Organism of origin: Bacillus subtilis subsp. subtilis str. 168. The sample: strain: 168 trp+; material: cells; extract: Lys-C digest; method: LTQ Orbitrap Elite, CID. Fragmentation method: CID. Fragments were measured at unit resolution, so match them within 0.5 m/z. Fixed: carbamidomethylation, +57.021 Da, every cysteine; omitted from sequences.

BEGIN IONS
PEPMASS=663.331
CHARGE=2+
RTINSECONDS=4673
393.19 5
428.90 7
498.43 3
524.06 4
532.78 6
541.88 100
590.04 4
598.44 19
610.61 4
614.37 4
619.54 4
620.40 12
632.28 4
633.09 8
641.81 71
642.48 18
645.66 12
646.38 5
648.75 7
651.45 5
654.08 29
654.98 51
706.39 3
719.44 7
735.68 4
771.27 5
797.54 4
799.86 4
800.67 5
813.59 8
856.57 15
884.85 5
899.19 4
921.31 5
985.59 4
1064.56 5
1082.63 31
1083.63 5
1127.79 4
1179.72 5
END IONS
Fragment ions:
y_3: 393.19
y_5: 620.40
y_6: 719.44
y_7: 856.57
y_7(2+): 428.90
y_8: 985.59
y_9: 1082.63
y_9(2+): 541.88
y_10(2+): 598.44
b_6: 706.39
b_10: 1179.72
precursor-H2O(2+): 654.08
y_9 13C: 1083.63
Peptide call: [+43.0058]-SLPEHVNLMDK, likely